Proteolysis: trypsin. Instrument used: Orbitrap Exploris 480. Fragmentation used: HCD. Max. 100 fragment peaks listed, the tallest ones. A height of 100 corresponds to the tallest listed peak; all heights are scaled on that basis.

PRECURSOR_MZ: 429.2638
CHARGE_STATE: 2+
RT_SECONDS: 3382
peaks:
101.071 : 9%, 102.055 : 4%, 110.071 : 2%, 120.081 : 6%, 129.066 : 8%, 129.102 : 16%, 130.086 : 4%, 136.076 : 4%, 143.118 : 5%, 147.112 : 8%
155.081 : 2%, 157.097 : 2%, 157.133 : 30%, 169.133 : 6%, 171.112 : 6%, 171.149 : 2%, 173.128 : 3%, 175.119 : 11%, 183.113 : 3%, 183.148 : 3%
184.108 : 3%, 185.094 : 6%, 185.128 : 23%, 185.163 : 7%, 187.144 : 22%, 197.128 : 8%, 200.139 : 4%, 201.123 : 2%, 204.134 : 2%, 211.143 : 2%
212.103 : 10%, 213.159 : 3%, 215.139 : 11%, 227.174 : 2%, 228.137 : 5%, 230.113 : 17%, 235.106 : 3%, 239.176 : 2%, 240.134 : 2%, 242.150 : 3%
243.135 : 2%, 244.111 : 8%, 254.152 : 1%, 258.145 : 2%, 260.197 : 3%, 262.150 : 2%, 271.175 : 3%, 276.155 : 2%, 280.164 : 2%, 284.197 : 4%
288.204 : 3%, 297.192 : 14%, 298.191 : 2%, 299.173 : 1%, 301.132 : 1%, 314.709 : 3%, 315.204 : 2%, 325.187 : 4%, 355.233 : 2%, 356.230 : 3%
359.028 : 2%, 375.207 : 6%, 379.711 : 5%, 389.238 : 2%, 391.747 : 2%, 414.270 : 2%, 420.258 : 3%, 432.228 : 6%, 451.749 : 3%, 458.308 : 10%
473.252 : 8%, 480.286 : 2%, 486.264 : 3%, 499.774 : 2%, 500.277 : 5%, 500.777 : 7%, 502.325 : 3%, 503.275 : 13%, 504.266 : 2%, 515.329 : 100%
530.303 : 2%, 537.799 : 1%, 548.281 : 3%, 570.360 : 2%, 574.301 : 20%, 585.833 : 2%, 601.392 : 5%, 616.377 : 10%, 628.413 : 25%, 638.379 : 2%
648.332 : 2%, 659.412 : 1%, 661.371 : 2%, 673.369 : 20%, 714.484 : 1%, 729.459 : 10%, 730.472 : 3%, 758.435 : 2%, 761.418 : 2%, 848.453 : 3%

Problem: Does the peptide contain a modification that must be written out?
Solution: No modification to report.

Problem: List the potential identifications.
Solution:
#1 GATIGGLIR (0.99)

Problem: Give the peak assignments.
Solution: 515.329: y_5 | 628.413: y_6 | 230.113: b_3 | 175.119: y_1 | 458.308: y_4 | 212.103: b_3-H2O | 729.459: y_7 | 101.071: a_2 | 129.066: b_2 | 284.197: int(GLI) | 325.187: b_4-H2O | 288.204: y_2 | 314.709: y_6++ | 420.258: precursor-H2O++ | 271.175: y_2-NH3 | 356.230: y_7-H2O++ | 391.747: y_8-H2O++